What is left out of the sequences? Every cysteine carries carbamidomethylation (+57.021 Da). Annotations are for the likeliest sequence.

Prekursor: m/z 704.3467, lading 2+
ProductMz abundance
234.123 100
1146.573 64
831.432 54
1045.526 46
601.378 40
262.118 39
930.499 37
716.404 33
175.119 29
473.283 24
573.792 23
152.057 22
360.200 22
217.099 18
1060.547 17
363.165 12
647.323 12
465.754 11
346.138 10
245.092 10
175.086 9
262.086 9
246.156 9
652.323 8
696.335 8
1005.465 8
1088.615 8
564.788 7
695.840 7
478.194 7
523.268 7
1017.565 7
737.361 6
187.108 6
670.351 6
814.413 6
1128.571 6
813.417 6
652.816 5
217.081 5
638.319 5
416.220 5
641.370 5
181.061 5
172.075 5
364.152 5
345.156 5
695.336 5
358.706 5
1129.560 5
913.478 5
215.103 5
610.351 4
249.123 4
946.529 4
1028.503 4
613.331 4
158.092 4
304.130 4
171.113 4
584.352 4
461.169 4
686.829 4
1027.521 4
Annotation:
y1 +R: 175.119
y2 +A: 246.156
y3 +N: 360.200
y4 +I: 473.283
y5 +K: 601.378
y6 +D: 716.404
y6++: 358.706
y7 +D: 831.432
y7++: 416.220
y8 +V: 930.499
y8++: 465.754
y9 +D: 1045.526
y9++: 523.268
y10 +T: 1146.573
y10++: 573.792
y11++ +F: 647.323
b2 +NF: 262.118
b3 +T: 363.165
b4 +D: 478.194
y1-NH3: 158.092
y5-NH3: 584.352
y7-H2O: 813.417
y8-NH3: 913.478
y9-H2O: 1027.521
y9-NH3: 1028.503
y10-H2O: 1128.571
y10-H2O++: 564.788
y11-H2O++: 638.319
b2-NH3: 245.092
b3-H2O: 345.156
b3-NH3: 346.138
b4-NH3: 461.169
a2: 234.123
p-H2O++: 695.336
internal-DV-CO: 187.108
internal-DV: 215.103
internal-TD: 217.081
internal-FT: 249.123
internal-FTD: 364.152
p-H2O++ 13C: 695.840
y7-H2O 13C: 814.413
Leading candidate: NFTDVDDKINAR
Conf.: firm, 99%
Elemental formula: C59H94N18O22; Precursor error: -0.1 ppm; Share of listed intensity explained: 80%; Source protein: Cysteine--tRNA ligase (cysS, Q5LRJ6); Taxon: Ruegeria pomeroyi

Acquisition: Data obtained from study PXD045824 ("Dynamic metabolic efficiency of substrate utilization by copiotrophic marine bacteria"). The study's record names Alteromonas macleodii and Ruegeria pomeroyi DSS-3. Digestion: trypsin. Spectra were acquired on Orbitrap Fusion.